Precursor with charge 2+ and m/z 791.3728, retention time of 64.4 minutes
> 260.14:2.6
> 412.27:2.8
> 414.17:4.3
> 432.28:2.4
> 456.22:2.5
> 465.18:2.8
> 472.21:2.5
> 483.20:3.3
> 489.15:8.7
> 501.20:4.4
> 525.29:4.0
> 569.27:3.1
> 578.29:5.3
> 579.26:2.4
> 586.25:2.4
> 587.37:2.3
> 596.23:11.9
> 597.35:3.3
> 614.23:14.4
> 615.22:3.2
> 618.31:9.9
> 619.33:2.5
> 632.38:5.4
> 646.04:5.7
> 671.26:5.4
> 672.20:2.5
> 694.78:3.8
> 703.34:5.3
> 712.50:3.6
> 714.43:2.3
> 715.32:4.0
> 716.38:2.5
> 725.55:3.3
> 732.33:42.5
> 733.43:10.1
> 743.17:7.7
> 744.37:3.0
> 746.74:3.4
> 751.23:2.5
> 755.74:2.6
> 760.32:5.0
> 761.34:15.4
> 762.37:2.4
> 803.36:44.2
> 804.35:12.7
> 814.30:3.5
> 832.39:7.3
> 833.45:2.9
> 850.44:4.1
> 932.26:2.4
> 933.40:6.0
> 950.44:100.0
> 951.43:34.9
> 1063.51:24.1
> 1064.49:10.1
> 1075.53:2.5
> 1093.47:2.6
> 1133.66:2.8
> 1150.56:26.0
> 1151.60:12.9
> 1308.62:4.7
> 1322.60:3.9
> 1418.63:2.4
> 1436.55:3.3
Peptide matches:
- ASNGTSLFANEDDLK [99%]
Modified residues: none; Calculated mass: 1580.7318 Da; Precursor error: -0.5 ppm; Backbone bonds with an ion: 6 of 14; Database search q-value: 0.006; Observed mass: 1580.731 Da
Matched peaks:
- y2, 260.14
- b5-17, 414.17
- y4-18, 472.21
- b6-17, 501.20
- b7-17, 614.23
- b7-17+i, 615.22
- y5, 619.33
- y13^2, 712.50
- y6-18, 715.32
- b8-18, 760.32
- b8-17, 761.34
- b8-17+i, 762.37
- y7, 804.35
- b9-17, 832.39
- b9-17+i, 833.45
- y8-18, 933.40
- y8, 951.43
- y9, 1064.49
- b11-17, 1075.53
- b13, 1322.60
- b14-17, 1418.63

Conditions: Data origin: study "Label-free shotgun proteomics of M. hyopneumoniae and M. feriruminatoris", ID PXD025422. Species in the dataset: Mesomycoplasma hyopneumoniae 232 and Mycoplasma feriruminatoris. Recorded for this sample: strain: 232; material: cells; medium: Hayflick medium without glucose with 0.5% sodium pyruvate; time: 48 h growth. Proteolysis was carried out with trypsin. The measurements used LTQ Orbitrap Velos as the mass spectrometer and CID for fragmentation. MS2 resolution: low (0.5 m/z tolerance).